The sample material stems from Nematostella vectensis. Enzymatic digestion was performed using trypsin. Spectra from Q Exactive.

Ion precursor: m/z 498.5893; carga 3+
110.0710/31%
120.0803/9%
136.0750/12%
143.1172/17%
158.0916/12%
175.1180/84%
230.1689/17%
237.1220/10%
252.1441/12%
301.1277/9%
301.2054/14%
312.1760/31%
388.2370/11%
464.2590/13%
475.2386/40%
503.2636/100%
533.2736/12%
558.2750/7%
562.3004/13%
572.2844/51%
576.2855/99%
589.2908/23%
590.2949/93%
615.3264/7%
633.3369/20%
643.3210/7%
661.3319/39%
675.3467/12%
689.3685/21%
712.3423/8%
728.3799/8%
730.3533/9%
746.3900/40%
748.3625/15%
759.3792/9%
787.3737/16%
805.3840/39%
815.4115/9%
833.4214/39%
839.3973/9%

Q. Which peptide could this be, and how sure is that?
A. [TMT6plex]-ASDSASGLTYHR [99%]

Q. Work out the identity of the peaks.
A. imm. H 110.0710, imm. Y 136.0750, y1-NH3 158.0916, y1 175.1180, tag ion 230.1689, internal YH 301.1277, b1 301.2054, y2 312.1760, b2 388.2370, y3 475.2386, b3 503.2636, y4-H2O 558.2750, a4 562.3004, b4-H2O 572.2844, y4 576.2855, b4 590.2949, a5 633.3369, b5-H2O 643.3210, b5 661.3319, y5 689.3685, y6-H2O 728.3799, b6-H2O 730.3533, y6 746.3900, b6 748.3625, b7-H2O 787.3737, b7 805.3840, y7-H2O 815.4115, y7 833.4214

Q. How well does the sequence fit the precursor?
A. Error in ppm: -0.8 (calculated m/z 498.5897).

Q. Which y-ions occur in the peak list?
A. y1, y2, y3, y4, y5, y6 and y7.